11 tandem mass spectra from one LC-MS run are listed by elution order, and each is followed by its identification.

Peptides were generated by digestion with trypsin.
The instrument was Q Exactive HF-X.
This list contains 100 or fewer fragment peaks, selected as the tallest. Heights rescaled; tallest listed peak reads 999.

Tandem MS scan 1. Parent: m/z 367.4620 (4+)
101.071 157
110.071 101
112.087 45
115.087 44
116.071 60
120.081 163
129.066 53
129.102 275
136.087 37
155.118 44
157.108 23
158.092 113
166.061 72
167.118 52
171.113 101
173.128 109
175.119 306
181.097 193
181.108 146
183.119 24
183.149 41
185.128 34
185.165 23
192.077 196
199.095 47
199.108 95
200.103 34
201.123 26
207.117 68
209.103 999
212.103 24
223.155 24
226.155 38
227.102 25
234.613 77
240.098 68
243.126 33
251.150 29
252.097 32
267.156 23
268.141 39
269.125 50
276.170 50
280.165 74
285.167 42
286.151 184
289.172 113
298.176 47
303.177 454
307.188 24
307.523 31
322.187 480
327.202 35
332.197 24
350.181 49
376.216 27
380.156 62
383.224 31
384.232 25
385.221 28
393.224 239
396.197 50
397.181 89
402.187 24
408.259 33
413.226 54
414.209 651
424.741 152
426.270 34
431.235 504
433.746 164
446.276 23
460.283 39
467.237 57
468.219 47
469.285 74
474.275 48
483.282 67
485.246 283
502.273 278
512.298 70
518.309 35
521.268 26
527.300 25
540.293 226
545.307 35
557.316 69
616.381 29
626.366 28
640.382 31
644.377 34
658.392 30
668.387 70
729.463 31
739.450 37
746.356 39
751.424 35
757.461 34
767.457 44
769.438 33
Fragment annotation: y1 +R = 175.119, y2 +Q = 303.177, y3 +Q = 431.235, y4 +A = 502.273, b2 +AH = 209.103, b3 +I = 322.187, b4 +A = 393.224, b5 +F = 540.293, b6 +K = 668.387, b7++ +P = 383.224, b8++ +T = 433.746, b9++ +V = 483.282, y1-H2O = 157.108, y1-NH3 = 158.092, y2-H2O = 285.167, y2-NH3 = 286.151, y3-H2O = 413.226, y3-NH3 = 414.209, y4-NH3 = 485.246, y4-NH3++ = 243.126, b8-H2O++ = 424.741, b9-H2O++ = 474.275, a2 = 181.108, a5 = 512.298, int. VA = 171.113, int. TV-CO = 173.128, int. PT-H2O = 181.097, int. IA = 185.128, int. PT = 199.108, int. AQ = 200.103, int. TV = 201.123, int. HI-CO = 223.155, int. KP = 226.155, int. HI = 251.150, int. FK = 276.170, int. PTV-H2O = 280.165, int. PTV = 298.176, int. KPT = 327.202, int. IAF = 332.197, int. KPTV = 426.270, imm(Q) = 101.071, imm(H) = 110.071, imm(R-NH3) = 112.087, imm(F) = 120.081
Sequences that fit:
  AHIAFKPTVAQQR [very high, 99%]

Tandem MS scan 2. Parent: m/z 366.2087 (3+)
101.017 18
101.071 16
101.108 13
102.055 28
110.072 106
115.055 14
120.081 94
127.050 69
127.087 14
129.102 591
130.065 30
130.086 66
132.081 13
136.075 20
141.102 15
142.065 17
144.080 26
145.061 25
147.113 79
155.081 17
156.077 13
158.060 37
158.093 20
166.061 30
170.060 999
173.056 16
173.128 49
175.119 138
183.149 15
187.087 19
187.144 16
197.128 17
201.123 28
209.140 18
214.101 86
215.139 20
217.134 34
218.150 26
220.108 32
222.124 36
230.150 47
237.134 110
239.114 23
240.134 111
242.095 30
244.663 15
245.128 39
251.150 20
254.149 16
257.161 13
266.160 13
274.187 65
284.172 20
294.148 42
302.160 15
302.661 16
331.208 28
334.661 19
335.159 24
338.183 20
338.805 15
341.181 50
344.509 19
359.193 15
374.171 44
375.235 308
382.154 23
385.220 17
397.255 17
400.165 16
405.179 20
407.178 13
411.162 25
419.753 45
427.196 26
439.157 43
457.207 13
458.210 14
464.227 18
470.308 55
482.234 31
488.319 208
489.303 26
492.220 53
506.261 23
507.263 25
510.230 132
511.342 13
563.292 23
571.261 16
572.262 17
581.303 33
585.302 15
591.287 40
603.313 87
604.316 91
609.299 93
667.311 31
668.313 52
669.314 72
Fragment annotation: y1 +R = 175.119, y2 +V = 274.187, y3 +T = 375.235, y4 +L = 488.319, y4++ = 244.663, b2 +VH = 237.134, b3 +T = 338.183, b5 +DG = 510.230, b6 +V = 609.299, y1-NH3 = 158.093, y2-NH3 = 257.161, y4-H2O = 470.308, b5-H2O = 492.220, b6-H2O = 591.287, a2 = 209.140, a5 = 482.234, a6 = 581.303, int. HTDG = 411.162, imm(H) = 110.072
Sequences that fit:
  VHTDGVLTVR [very high, 99%]

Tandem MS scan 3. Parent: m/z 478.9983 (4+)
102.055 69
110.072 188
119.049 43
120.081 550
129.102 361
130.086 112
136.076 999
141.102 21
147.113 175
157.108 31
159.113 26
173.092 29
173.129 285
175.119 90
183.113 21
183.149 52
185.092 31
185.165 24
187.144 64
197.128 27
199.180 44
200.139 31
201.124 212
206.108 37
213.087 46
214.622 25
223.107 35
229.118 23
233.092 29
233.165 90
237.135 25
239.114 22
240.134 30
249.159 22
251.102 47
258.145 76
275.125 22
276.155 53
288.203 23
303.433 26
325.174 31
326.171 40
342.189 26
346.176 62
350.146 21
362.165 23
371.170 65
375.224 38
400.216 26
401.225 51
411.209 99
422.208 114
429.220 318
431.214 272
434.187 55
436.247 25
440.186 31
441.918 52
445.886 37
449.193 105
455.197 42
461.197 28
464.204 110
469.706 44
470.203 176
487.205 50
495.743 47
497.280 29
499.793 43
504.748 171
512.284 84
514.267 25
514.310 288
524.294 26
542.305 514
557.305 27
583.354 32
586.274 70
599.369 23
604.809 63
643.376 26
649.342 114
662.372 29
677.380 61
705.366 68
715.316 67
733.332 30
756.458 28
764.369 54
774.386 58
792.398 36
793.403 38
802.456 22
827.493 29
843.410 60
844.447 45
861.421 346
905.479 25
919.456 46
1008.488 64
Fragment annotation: y1 +K = 147.113, y2 +E = 276.155, y3 +V = 375.224, y4 +H = 512.284, y5 +H = 649.342, y5++ = 325.174, y6 +D = 764.369, y7 +P = 861.421, y7++ = 431.214, y8 +F = 1008.488, y8++ = 504.748, y10++ +SL = 604.809, b3 +RQG = 342.189, b4 +S = 429.220, b5 +L = 542.305, b6 +Y = 705.366, b7 +S = 792.398, b8 +L = 905.479, y1-H2O = 129.102, y1-NH3 = 130.086, y2-H2O = 258.145, y7-H2O = 843.410, y7-H2O++ = 422.208, y8-H2O++ = 495.743, b4-H2O = 411.209, b4-H2O++ = 206.108, b5-H2O = 524.294, b7-H2O = 774.386, a4 = 401.225, a5 = 514.310, int. SL-CO = 173.129, int. SL-H2O = 183.113, int. PD-CO = 185.092, int. SL = 201.124, int. PD = 213.087, int. YS-CO = 223.107, int. VE = 229.118, int. YS-H2O = 233.092, int. HV = 237.135, int. YS = 251.102, int. HH = 275.125, int. PDH = 350.146, int. PDHH = 487.205, int. PDHHV = 586.274, int. PDHHVE = 715.316, imm(E) = 102.055, imm(H) = 110.072, imm(F) = 120.081, imm(Y) = 136.076
Sequences that fit:
  RQGSLYSLFPDHHVEK [very high, 99%]

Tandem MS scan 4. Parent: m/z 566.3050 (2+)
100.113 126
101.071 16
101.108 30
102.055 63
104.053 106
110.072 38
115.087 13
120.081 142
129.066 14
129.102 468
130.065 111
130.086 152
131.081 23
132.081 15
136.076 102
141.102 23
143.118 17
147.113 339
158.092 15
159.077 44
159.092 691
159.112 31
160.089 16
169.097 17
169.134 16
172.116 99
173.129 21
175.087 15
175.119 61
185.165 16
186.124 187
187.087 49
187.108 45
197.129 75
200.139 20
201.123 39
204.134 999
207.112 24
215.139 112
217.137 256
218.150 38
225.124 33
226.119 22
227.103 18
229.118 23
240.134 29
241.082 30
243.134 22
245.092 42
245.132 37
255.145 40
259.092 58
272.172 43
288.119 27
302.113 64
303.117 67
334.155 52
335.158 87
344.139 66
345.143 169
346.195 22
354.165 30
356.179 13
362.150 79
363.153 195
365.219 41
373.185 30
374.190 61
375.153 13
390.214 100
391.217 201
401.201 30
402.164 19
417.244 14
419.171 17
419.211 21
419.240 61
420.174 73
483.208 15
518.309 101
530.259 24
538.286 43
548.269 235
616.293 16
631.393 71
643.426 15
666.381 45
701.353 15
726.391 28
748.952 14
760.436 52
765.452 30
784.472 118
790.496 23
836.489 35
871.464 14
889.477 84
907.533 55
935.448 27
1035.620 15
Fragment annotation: y1 +R = 175.119, y2 +P = 272.172, y3 +F = 419.240, y4 +V = 518.309, y5 +I = 631.393, y6 +E = 760.436, y7 +E = 889.477, b2 +EI = 243.134, y1-NH3 = 158.092, y2-NH3 = 255.145, y7-H2O = 871.464, b2-H2O = 225.124, b3-H2O = 354.165, b4-H2O = 483.208, a1 = 102.055, a2 = 215.139, imm(F) = 120.081
Sequences that fit:
  EIEEIVFPR [high, 90%]
Looks chimeric with: MLSAEEKAAVTSLFAK [z=3] - y1 = 147.113, y2 = 218.150, b2 = 245.132, y3 = 365.219, y6 = 666.381, y7 = 765.452, y8 = 836.489, y10 = 1035.620

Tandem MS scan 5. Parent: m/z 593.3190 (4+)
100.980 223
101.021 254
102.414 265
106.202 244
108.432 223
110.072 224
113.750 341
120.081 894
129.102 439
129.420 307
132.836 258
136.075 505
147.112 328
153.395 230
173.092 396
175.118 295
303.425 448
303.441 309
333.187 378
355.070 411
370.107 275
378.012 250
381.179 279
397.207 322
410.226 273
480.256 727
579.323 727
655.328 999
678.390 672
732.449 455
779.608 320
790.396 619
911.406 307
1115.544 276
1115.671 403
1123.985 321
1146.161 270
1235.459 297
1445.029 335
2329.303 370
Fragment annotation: y1 +R = 175.118, y3 +GT = 333.187, y4 +F = 480.256, y5 +V = 579.323, y6 +V = 678.390, b11++ = 655.328, b14++ +VNG = 790.396, imm(H) = 110.072, imm(F) = 120.081
Sequences that fit:
  FLDRSEHPVIDVNGIVVFGTR [high, 90%]

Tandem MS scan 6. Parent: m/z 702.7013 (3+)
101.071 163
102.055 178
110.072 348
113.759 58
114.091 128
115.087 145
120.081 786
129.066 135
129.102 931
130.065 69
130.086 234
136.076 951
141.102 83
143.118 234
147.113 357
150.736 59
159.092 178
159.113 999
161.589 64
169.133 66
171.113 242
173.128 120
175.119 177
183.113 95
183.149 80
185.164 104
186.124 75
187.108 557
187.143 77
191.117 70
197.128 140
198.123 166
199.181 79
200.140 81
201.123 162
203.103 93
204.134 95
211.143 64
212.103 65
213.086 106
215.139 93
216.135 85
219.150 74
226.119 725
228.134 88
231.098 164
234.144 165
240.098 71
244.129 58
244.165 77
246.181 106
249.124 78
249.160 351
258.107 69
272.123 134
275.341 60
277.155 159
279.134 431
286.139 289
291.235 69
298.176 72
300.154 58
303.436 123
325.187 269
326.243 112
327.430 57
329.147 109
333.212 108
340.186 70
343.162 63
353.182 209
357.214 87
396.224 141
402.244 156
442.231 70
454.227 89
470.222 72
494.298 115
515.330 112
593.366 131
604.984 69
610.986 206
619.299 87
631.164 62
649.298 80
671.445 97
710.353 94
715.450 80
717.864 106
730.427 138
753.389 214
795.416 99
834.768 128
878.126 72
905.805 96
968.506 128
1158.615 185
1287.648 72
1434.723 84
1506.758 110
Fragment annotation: y1 +K = 147.113, y2 +V = 246.181, y3++ +F = 197.128, y4 +T = 494.298, y5 +V = 593.366, y6 +H = 730.427, y10 = 1158.615, y11 +E = 1287.648, y12 +F = 1434.723, y12++ = 717.864, y13++ +A = 753.389, b2 +IY = 277.155, y1-H2O = 129.102, y1-NH3 = 130.086, a2 = 249.160, int. PQV = 325.187, int. PQVA = 396.224, imm(Q) = 101.071, imm(E) = 102.055, imm(H) = 110.072, imm(F) = 120.081, imm(Y) = 136.076
Sequences that fit:
  IYPQVAFEGEELHVTFVK [very high, 99%]

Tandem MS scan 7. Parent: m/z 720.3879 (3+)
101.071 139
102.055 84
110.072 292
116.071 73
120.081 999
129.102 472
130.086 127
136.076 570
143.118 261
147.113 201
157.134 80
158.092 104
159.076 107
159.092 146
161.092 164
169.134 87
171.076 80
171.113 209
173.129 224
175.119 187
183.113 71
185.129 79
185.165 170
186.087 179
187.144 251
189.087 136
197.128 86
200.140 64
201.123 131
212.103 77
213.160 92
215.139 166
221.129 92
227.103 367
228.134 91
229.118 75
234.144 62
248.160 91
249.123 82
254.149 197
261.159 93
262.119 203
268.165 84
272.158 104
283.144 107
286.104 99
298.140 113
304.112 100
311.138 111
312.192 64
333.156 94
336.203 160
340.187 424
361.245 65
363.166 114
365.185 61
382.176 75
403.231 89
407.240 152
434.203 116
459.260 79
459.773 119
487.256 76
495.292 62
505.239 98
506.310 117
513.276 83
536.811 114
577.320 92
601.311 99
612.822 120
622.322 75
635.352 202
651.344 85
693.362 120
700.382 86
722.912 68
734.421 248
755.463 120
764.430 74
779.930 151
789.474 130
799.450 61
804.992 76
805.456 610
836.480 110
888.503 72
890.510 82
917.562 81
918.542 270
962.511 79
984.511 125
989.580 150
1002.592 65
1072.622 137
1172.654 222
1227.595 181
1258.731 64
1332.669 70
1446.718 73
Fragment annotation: y1 +K = 147.113, y2 +S = 234.144, y3 +M = 365.185, y5 +HV = 601.311, y6 +V = 700.382, y7 +V = 799.450, y8 +Y = 962.511, y10 +PL = 1172.654, y11 +C[Carbamidomethyl] = 1332.669, y12 +N = 1446.718, b2 +AV = 171.113, b3 +T = 272.158, y1-H2O = 129.102, y1-NH3 = 130.086, b3-H2O = 254.149, a2 = 143.118, imm(H) = 110.072, imm(Y) = 136.076
Sequences that fit:
  AVTIASAVNC[Carbamidomethyl]PLYVVHVMSK [high, 90%]

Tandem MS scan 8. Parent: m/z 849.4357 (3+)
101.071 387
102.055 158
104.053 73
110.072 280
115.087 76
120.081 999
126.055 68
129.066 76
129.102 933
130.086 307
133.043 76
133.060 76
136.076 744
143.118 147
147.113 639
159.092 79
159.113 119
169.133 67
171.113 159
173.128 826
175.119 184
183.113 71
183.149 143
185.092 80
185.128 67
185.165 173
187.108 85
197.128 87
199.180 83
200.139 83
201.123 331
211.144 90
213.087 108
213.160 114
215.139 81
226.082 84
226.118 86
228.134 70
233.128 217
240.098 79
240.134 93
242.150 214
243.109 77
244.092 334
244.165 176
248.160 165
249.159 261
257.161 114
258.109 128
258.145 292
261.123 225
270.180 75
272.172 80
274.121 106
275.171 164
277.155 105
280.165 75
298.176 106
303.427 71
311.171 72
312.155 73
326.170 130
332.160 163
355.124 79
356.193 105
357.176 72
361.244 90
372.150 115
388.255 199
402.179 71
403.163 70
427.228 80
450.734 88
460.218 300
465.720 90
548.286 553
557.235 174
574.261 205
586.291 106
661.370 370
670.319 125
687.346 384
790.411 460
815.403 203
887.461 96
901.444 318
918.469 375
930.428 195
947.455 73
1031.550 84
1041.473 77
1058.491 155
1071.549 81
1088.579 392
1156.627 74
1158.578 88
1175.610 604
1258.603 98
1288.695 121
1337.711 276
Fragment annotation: y1 +K = 147.113, y2 +Q = 275.171, y3 +L = 388.255, y4 +C[Carbamidomethyl] = 548.286, y5 +L = 661.370, y6 +E = 790.411, y7 +Q = 918.469, y8 +L = 1031.550, y9 +G = 1088.579, y10 +S = 1175.610, y11 +L = 1288.695, b2 +SL = 201.123, b3 +P = 298.176, b8 = 887.461, b11 +QDQ = 1258.603, y1-H2O = 129.102, y1-NH3 = 130.086, y2-H2O = 257.161, y2-NH3 = 258.145, y7-NH3 = 901.444, y7-H2O++ = 450.734, y9-NH3 = 1071.549, y10-NH3 = 1158.578, b2-H2O = 183.113, b3-H2O = 280.165, a2 = 173.128, a3 = 270.180, int. PYA = 332.160, int. QNI = 356.193, int. IQD = 357.176, int. QDQ = 372.150, int. C[Carbamidomethyl]LQ = 402.179, int. ELC[Carbamidomethyl] = 403.163, int. AQNI = 427.228, int. PYAQ = 460.218, int. PYAQN = 574.261, int. PYAQNI = 687.346, imm(Q) = 101.071, imm(E) = 102.055, imm(C(cam)) = 133.043, imm(Y) = 136.076
Sequences that fit:
  SLPYAQNIQDQLSGLQELC[Carbamidomethyl]LQK [very high, 99%]

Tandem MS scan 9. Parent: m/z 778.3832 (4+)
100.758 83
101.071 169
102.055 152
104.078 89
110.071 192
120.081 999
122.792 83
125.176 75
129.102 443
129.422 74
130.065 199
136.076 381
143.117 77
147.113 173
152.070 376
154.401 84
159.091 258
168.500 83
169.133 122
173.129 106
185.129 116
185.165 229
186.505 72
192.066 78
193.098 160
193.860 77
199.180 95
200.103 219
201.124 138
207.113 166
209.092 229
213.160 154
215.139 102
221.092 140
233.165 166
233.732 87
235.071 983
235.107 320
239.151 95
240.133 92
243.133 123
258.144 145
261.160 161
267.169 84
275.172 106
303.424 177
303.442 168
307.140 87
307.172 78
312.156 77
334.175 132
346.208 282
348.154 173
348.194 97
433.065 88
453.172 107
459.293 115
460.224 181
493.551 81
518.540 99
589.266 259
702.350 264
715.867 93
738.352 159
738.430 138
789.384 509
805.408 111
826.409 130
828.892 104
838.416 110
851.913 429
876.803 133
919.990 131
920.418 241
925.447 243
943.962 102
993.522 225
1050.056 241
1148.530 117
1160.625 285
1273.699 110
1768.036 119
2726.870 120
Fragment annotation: y4 = 460.224, y5 +E = 589.266, y6 +L = 702.350, y7 +S = 789.384, y8 +M = 920.418, y10 +EV = 1148.530, b13++ = 738.352, b15++ +LN = 851.913, b16++ +F = 925.447, imm(E) = 102.055, imm(H) = 110.071, imm(F) = 120.081, imm(Y) = 136.076
Sequences that fit:
  FPLYNLGFGHDVDLNFLEVMSLENNGR [high, 90%]

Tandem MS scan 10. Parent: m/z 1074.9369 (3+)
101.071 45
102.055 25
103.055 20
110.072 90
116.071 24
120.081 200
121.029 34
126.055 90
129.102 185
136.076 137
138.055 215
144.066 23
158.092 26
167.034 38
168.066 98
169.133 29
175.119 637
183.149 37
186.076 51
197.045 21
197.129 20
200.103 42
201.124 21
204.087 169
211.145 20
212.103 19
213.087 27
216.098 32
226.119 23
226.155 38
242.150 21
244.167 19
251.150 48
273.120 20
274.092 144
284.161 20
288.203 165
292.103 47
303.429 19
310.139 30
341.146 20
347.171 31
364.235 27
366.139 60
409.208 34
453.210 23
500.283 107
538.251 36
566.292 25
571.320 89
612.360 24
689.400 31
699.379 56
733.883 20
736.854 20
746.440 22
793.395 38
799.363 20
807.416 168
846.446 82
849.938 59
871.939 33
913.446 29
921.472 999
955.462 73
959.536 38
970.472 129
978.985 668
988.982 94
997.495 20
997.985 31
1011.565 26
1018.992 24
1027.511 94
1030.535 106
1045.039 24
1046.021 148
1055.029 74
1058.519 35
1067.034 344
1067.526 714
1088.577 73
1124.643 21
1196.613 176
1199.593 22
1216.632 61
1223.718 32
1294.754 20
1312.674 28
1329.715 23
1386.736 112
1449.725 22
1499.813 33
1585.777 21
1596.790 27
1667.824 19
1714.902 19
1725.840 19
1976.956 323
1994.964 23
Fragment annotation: y1 +R = 175.119, y2 +L = 288.203, y4 +PD = 500.283, y5 +A = 571.320, y6 +Q = 699.379, y7 +F = 846.446, y8 +L = 959.536, y9 +E = 1088.577, y10 +Q = 1216.632, y11 +L = 1329.715, y12 +G = 1386.736, y13 +L = 1499.813, y15 +SQ = 1714.902, b2 +LH = 251.150, b3 +L = 364.235, b8 = 1011.565, b9 +L = 1124.643, b10 +V = 1223.718, b10++ = 612.360, b11 +A = 1294.754, y1-NH3 = 158.092, b12-H2O++ = 689.400, b13-NH3++ = 746.440, int. FQA = 347.171, imm(Q) = 101.071, imm(E) = 102.055, imm(H) = 110.072, imm(F) = 120.081, imm(Y) = 136.076
Sequences that fit:
  LHLKYQLDLVATLSQLGLQELFQAPDLR [very high, 99%]

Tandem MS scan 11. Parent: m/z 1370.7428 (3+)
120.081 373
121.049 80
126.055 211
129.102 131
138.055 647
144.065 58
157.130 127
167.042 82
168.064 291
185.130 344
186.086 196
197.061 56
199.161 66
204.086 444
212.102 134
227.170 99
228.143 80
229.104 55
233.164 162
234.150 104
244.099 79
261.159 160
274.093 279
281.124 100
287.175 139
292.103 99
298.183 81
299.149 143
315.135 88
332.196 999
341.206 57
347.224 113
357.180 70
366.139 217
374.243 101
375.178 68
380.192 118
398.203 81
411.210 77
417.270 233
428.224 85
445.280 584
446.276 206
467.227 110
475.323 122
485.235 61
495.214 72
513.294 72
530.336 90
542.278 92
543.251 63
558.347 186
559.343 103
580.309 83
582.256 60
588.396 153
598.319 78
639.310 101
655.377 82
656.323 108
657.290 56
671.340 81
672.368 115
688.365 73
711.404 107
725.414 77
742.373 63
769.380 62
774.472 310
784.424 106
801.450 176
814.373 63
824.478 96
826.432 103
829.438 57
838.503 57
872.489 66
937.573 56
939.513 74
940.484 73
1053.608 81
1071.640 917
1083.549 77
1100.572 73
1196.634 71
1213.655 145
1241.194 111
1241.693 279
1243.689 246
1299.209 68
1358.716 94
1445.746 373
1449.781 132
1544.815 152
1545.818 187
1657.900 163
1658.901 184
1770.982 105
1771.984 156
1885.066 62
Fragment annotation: y4 = 475.323, y7 +GEL = 774.472, y10 +PTV = 1071.640, y12 +GD = 1243.689, y13 +D = 1358.716, y14 +S = 1445.746, y15 +V = 1544.815, y16 +L = 1657.900, y17 +I = 1770.982, y24++ = 1241.194, b2 +AI = 185.130, b3 +F = 332.196, b4 +I = 445.280, b7 +LNE = 801.450, b8 +A = 872.489, b10 +NN = 1100.572, b11 +L = 1213.655, y1-H2O = 129.102, b6-NH3 = 655.377, b7-NH3 = 784.424, b10-NH3 = 1083.549, b11-NH3 = 1196.634, int. IFI = 374.243, int. PNSV = 398.203, int. PNSVS = 485.235, int. PNSVSL = 598.319, imm(F) = 120.081, y24++ isotope = 1241.693, y15 isotope = 1545.818, y16 isotope = 1658.901, y17 isotope = 1771.984
Sequences that fit:
  AIFILNEANNLGMLDPNSVSLIILVSDGDPTVGELKLSK [high, 90%]